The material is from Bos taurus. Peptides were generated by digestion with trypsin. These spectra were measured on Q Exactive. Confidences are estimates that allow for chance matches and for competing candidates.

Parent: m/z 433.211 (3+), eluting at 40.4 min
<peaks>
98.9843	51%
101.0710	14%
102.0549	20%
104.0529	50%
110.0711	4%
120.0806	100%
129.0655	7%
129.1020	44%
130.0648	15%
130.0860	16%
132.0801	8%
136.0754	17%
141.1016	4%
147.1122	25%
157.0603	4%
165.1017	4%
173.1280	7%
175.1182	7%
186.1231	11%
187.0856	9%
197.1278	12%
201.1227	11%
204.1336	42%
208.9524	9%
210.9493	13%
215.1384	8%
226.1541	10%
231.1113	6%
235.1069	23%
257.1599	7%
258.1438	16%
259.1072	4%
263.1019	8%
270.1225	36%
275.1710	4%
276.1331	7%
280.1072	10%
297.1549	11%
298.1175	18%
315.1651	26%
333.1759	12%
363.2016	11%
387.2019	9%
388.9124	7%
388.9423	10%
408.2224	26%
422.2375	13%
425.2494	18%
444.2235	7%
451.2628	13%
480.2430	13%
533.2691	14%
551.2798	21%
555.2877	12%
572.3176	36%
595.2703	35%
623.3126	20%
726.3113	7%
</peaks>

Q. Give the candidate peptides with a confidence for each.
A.
- KPAQFMDFEGK - 0.99

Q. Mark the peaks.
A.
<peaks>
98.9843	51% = none
101.0710	14% = imm(Q)
102.0549	20% = imm(E)
104.0529	50% = imm(M)
110.0711	4% = none
120.0806	100% = imm(F)
129.0655	7% = none
129.1020	44% = y1-H2O
130.0648	15% = none
130.0860	16% = y1-NH3
132.0801	8% = none
136.0754	17% = none
141.1016	4% = none
147.1122	25% = y1
157.0603	4% = none
165.1017	4% = none
173.1280	7% = none
175.1182	7% = none
186.1231	11% = y2-H2O
187.0856	9% = none
197.1278	12% = none
201.1227	11% = none
204.1336	42% = y2
208.9524	9% = none
210.9493	13% = none
215.1384	8% = none
226.1541	10% = b2
231.1113	6% = none
235.1069	23% = int. DF-CO
257.1599	7% = none
258.1438	16% = none
259.1072	4% = none
263.1019	8% = int. DF
270.1225	36% = none
275.1710	4% = none
276.1331	7% = int. QF
280.1072	10% = none
297.1549	11% = int. PAQ
298.1175	18% = none
315.1651	26% = y3-H2O
333.1759	12% = y3
363.2016	11% = none
387.2019	9% = none
388.9124	7% = none
388.9423	10% = none
408.2224	26% = b4-NH3
422.2375	13% = none
425.2494	18% = b4
444.2235	7% = int. PAQF
451.2628	13% = none
480.2430	13% = y4
533.2691	14% = none
551.2798	21% = none
555.2877	12% = b5-NH3
572.3176	36% = b5
595.2703	35% = y5
623.3126	20% = none
726.3113	7% = y6
</peaks>

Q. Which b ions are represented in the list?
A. b2, b4 and b5.

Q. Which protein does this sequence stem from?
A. Sodium-coupled neutral amino acid transporter 5 (SLC38A5, Q5E9S9), residues 43 to 53.